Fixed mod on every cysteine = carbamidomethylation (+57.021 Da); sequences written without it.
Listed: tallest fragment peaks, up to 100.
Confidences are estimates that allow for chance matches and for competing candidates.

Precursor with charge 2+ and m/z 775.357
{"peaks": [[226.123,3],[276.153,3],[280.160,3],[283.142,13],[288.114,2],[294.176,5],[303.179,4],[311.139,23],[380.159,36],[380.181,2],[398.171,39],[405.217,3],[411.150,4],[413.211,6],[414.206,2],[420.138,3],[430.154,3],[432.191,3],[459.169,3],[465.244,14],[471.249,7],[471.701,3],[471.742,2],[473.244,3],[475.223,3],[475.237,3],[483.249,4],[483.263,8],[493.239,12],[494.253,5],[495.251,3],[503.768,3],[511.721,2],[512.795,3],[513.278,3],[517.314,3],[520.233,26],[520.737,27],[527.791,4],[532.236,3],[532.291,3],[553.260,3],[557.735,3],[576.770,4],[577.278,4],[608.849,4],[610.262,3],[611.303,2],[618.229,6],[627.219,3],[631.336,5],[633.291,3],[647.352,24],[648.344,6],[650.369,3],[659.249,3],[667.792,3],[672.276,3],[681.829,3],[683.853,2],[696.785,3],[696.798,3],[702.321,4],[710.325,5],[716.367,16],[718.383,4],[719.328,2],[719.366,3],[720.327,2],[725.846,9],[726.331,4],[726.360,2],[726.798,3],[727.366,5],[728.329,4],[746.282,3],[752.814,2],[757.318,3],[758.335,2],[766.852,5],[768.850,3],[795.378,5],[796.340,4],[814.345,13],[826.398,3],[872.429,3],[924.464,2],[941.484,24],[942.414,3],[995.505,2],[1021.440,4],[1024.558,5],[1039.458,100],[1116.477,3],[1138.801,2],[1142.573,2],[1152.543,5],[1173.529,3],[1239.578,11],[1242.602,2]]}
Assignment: FYSLPQS(ph)PQQFK [high]
Chemical formula: C70H101N16O22P; Share of listed intensity explained: 64%; Source protein: Aspartate--tRNA ligase, mitochondrial (DARS2, Q6PI48); Protein positions: 236-247; Observed mass: 1548.699 Da; Order taken from the database: F1-Y2, P8-Q10, F11-K12
Ions assigned: {"294.176": "y2", "647.352": "y5", "814.345": "y6", "942.414": "y7", "471.701": "y7++", "1039.458": "y8", "520.233": "y8++", "1152.543": "y9", "576.770": "y9++", "1239.578": "y10", "311.139": "b2", "398.171": "b3", "405.217": "y3-NH3", "532.291": "y4-H2O", "716.367": "y6-H3PO4", "796.340": "y6-H2O", "941.484": "y8-H3PO4", "1021.440": "y8-H2O", "471.249": "y8-H3PO4++", "511.721": "y8-NH3++", "527.791": "y9-H3PO4++", "380.159": "b3-H2O", "493.239": "b4-H2O", "719.328": "b6-NH3", "283.142": "a2", "726.360": "parent-H3PO4++", "766.852": "parent-NH3++", "618.229": "internal-PQS(ph)PQ", "746.282": "internal-PQS(ph)PQQ", "520.737": "y8++ 13C"}

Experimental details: Sample source (organism): Homo sapiens. Tissue ground in liquid nitrogen, Triton X-100 lysis, TCA precipitation, trypsin digestion; IMAC phosphopeptide enrichment for phosphoproteome; nanoElute nanoLC on 25 cm C18 column, timsTOF Pro in PASEF mode. Proteolysis: trypsin.